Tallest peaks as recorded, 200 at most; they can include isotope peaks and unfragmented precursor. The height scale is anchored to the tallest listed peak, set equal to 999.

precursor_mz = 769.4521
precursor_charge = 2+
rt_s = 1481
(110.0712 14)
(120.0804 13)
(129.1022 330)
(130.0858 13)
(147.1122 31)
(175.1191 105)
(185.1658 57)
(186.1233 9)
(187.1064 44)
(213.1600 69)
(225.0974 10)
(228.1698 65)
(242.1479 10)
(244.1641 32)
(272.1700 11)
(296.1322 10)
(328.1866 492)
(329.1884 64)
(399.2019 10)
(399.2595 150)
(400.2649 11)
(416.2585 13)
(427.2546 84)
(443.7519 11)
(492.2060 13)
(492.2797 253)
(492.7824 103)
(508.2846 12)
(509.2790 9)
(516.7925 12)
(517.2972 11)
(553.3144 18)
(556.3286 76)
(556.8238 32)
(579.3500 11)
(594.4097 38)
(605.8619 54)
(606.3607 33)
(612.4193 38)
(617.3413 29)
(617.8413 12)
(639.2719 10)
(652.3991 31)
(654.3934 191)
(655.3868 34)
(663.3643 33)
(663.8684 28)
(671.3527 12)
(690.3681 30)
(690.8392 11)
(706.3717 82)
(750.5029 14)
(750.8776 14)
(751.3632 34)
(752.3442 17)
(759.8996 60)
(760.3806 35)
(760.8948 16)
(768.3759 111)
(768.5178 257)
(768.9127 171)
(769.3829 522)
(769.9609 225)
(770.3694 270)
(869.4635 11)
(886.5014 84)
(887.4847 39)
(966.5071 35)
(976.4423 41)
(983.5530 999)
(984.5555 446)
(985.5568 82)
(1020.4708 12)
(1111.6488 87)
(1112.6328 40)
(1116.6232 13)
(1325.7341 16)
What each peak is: 110.07 [imm H], 175.12 [y1], 185.17 [a2], 213.16 [b2], 228.17 [VK internal], 242.15 [GIA internal], 328.19 [b3], 329.19 [b3 isotope], 399.26 [a4], 400.26 [a4 isotope], 416.26 [y4], 427.25 [b4], 443.75 [y8 2+], 492.28 [y9 2+], 492.78 [y9 2+ isotope], 553.31 [y5], 556.33 [y10 2+], 605.86 [y11 2+], 606.36 [y11 2+ isotope], 652.40 [b6], 663.36 [y12 2+], 663.87 [y12 2+ isotope], 690.37 [y6], 869.46 [y8-NH3], 886.50 [y8], 983.55 [y9], 984.56 [y9 isotope], 985.56 [y9 2nd isotope], 1111.65 [y10], 1325.73 [y12]
Suggested sequence: VLDVKPPVHHGIAR (0.99)
Modified residues: none; Monoisotopic mass: 1536.8889 Da; Mass error: +0.5 ppm; Cleavages seen: 9 of 13; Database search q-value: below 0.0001; Measured neutral mass: 1536.890 Da; Residues whose order the peaks leave open: V1-L2, P7-V8, G11-A13

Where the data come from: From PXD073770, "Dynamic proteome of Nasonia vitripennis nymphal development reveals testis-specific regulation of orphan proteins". The origin of the sample is Nasonia vitripennis. Enzyme: trypsin. Source instrument: Q Exactive HF.